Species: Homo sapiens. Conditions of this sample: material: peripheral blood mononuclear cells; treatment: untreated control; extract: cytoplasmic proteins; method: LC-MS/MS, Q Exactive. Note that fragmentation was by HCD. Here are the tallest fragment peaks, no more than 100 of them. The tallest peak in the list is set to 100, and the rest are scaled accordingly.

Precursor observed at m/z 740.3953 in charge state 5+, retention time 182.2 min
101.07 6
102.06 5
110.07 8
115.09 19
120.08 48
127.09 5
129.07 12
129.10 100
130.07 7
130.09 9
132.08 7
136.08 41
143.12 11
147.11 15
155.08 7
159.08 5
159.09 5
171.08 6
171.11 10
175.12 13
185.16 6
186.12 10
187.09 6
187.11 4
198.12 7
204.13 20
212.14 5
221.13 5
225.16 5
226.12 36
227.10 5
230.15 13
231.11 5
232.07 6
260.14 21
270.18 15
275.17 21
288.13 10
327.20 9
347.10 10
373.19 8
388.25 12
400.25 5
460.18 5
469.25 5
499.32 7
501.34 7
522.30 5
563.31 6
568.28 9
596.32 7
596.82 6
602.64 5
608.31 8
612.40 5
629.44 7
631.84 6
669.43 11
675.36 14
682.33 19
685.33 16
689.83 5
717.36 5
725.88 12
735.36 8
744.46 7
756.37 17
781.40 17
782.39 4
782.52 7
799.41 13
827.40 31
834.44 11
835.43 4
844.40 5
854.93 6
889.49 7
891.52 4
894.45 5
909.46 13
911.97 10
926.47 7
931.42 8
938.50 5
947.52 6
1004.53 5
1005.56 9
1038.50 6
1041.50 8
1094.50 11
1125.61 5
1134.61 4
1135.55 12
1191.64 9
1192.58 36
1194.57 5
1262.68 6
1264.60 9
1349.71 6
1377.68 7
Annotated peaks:
* 147.11 = y1 +K
* 204.13 = y2 +G
* 275.17 = y3 +A
* 388.25 = y4 +L
* 501.34 = y5 +L
* 629.44 = y6 +K
* 744.46 = y7 +D
* 1005.56 = y9 +NF
* 1134.61 = y10 +E
* 1191.64 = y11 +G
* 596.32 = y11^2
* 1262.68 = y12 +A
* 631.84 = y12^2
* 1349.71 = y13 +S
* 675.36 = y13^2
* 725.88 = y14^2 +T
* 799.41 = y15^2 +F
* 911.97 = y17^2 +PQ
* 608.31 = y17^3
* 230.15 = b2 +TK
* 400.25 = b4 +GL
* 499.32 = b5 +V
* 612.40 = b6 +L
* 669.43 = b7 +G
* 782.52 = b8 +I
* 938.50 = b17^2
* 129.10 = y1-H2O
* 130.09 = y1-NH3
* 186.12 = y2-H2O
* 187.11 = y2-NH3
* 717.36 = y14-NH3^2
* 854.93 = y16-NH3^2
* 212.14 = b2-H2O
* 270.18 = internal GLV
* 373.19 = internal PQF
* 101.07 = Imm-Q
* 102.06 = Imm-E
* 120.08 = Imm-F
* 136.08 = Imm-Y
Best match: TKGLVLGIYSKEKEDDVPQFTSAGENFDKLLAGK
Estimated probability: 0.99
Modifications: none | Error: +4.1 ppm | Matched intensity: 47% | Backbone bonds with an ion: 21 of 33 | Residues the ladder does not order: T1-K2, G3-L4, Y9-V17, P18-Q19, N26-F27